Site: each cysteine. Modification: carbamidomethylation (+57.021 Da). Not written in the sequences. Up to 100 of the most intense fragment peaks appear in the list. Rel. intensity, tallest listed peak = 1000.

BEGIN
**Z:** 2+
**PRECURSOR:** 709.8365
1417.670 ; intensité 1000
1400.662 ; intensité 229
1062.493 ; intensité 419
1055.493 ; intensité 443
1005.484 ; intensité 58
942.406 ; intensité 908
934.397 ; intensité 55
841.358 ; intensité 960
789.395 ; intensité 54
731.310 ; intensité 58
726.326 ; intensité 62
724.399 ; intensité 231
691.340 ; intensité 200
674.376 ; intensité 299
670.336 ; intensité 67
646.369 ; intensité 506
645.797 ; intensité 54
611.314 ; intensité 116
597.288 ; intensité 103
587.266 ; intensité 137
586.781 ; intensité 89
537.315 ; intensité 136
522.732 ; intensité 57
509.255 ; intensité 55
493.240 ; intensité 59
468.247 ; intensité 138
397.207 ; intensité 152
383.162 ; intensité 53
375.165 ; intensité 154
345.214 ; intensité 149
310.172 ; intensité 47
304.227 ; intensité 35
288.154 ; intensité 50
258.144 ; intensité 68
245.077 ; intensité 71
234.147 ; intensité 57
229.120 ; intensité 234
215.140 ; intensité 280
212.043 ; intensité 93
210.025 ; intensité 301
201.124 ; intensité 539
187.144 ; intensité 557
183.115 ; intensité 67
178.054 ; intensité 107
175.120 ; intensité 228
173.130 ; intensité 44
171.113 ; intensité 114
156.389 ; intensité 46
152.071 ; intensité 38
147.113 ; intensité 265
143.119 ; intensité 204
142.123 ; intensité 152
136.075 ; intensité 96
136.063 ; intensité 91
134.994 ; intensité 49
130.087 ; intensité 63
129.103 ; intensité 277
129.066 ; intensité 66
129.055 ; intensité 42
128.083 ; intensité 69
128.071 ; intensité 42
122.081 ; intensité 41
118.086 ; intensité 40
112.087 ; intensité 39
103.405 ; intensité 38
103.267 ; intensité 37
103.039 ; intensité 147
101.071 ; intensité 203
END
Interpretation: DLQGSEDHSFRK, probability 99%
Formula: C59H91N19O22; Theoretical neutral mass: 1417.6586 Da; Error: -0.1 ppm; Precursor neutral mass: 1417.658 Da; Peptide ends: one end was not made by the enzyme; Residues whose order the peaks leave open: D1-L2, S5-E6, S9-R11
Annotated peaks:
101.071  imm Q
112.087  imm R-NH3
129.103  y1-H2O
130.087  y1-NH3
147.113  y1
201.124  a2
229.120  b2
537.315  y4
586.781  y10-H2O^2
587.266  y10-NH3^2
674.376  y5
789.395  y6
1005.484  y8
1062.493  y9

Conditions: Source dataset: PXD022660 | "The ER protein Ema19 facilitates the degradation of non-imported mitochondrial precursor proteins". The study's record names Chlamydomonas reinhardtii and Saccharomyces cerevisiae. Yeast grown in full glucose medium, glass-bead lysis, GFP-Trap pull-down, on-bead trypsin digest, C18 stage tips; 30 cm C18 column, 90 min gradient, Q Exactive HF, data-dependent top15 HCD. Experimental condition: material: cell lysate; medium: full medium with 2% glucose; extract: GFP-Trap co-immunoprecipitation, on-bead tryptic digest. Proteins were cut into peptides with trypsin. Which instrument? Q Exactive HF. Processing: isotope clusters collapsed and converted to charge 1; other peaks left as measured.